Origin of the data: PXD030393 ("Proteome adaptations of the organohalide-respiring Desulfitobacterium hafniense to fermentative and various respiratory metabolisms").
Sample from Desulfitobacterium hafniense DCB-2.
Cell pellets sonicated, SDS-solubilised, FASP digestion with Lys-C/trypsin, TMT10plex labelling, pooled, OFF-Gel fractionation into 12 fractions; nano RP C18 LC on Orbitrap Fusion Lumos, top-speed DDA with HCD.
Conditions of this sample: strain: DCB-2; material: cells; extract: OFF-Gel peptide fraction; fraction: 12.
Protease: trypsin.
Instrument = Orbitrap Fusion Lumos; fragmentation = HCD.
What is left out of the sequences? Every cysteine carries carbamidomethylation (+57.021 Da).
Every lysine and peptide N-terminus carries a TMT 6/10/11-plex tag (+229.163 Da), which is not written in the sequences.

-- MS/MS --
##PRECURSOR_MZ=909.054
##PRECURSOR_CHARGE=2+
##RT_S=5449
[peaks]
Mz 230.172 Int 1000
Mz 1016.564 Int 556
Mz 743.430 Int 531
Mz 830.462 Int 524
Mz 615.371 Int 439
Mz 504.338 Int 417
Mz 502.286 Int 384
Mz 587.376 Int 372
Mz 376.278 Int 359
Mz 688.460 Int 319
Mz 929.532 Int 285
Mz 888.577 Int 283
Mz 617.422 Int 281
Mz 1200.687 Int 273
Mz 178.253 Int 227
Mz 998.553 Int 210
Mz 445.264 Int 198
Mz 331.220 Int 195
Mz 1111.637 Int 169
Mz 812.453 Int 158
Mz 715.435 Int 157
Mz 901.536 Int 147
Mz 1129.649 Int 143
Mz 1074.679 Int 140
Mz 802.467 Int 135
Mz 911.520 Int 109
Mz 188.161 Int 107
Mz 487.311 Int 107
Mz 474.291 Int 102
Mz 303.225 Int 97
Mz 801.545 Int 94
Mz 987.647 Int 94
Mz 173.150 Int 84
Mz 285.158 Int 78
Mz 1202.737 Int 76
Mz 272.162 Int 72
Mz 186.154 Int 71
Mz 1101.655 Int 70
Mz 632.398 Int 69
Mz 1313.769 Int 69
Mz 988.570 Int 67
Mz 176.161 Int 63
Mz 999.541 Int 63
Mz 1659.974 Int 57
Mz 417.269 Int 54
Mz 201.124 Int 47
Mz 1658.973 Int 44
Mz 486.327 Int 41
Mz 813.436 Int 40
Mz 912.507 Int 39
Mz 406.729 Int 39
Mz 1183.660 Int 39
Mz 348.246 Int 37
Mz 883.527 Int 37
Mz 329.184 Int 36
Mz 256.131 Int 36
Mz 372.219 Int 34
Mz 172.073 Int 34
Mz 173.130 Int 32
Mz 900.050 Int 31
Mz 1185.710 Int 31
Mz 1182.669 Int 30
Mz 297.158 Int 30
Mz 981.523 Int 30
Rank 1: TNGLQSVSIAIQK
Conf.: 0.99
Modifications: only the fixed ones
Formula: C74[13C]8H143N19[15N]2O24
Intensity explained: 91%
Stretches of unproven order: none
Marked peaks:
172.073  NG internal
173.130  SI-CO internal
201.124  SI internal
230.172  intact tag
272.162  SIA internal
285.158  NGL internal
303.225  a1
329.184  LQS internal
331.220  b1
376.278  y1
417.269  a2
445.264  b2
474.291  a3
486.327  y2-H2O
487.311  y2-NH3
502.286  b3
504.338  y2
587.376  a4
615.371  b4
617.422  y3
688.460  y4
715.435  a5
743.430  b5
801.545  y5
802.467  a6
812.453  b6-H2O
813.436  b6-NH3
830.462  b6
888.577  y6
900.050  p-H2O 2+
901.536  a7
911.520  b7-H2O
912.507  b7-NH3
929.532  b7
987.647  y7
988.570  a8
998.553  b8-H2O
999.541  b8-NH3
1016.564  b8
1074.679  y8
1101.655  a9
1111.637  b9-H2O
1129.649  b9
1182.669  b10-H2O
1183.660  b10-NH3
1185.710  y9-NH3
1200.687  b10
1202.737  y9
1313.769  b11